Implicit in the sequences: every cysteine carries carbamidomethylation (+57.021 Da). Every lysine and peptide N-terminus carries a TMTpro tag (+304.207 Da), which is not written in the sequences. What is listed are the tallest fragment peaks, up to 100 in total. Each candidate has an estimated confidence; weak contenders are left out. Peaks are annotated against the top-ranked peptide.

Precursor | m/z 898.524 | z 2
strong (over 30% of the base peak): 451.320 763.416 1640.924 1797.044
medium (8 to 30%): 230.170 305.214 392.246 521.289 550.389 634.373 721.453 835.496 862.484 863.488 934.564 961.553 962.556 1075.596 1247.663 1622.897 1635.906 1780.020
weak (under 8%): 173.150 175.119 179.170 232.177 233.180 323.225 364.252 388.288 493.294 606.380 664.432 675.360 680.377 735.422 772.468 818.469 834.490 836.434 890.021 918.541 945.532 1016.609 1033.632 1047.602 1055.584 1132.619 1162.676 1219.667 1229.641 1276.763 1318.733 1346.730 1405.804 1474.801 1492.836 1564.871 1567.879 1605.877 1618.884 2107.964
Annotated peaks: y1 451.320 | y2 550.389 | y3 664.432 | y4 721.453 | y5 835.496 | y6 934.564 | y7 1033.632 | y8 1162.676 | b1 392.246 | b2 521.289 | b3 634.373 | b4 763.416 | b5 862.484 | b6 961.553 | b7 1075.596 | b8 1132.619 | y5-NH3 818.469 | y7-NH3 1016.609 | b9-NH3 1229.641 | a1 364.252 | a2 493.294 | a3 606.380 | a4 735.422 | a5 834.490 | a7 1047.602 | intact tag 305.214
Best hit: SELEVVNGNVK (0.99)
PTMs: only the fixed ones
Molecular formula: C66[13C]14H136N16[15N]4O25
Monoisotopic mass: 1795.0337 Da
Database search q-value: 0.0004
Protein match: Target of Myb protein 1 (TOM1, A0A9F2QZ17)
Protein positions: 221-231
Order not shown by the fragments: none

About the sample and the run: Biological source: Python bivittatus. The study asks how post-prandial cardiac hypertrophy in Burmese pythons regresses during fasting after a meal. Python ventricular tissue from several feeding timepoints (2 pythons per timepoint, 2 preparations per ventricle) was profiled by TMT-based proteomics alongside transcriptomics, and FoxO1 function was tested in cultured cardiomyocytes treated with post-fed python plasma. Recorded for this sample: material: heart ventricle tissue; mixed: pooled feeding timepoints (TMT multiplex). Peptides were produced with trypsin as the protease. The peptides were measured on Q Exactive HF-X. Fragments with a clear isotope pattern were recalculated as singly charged ions.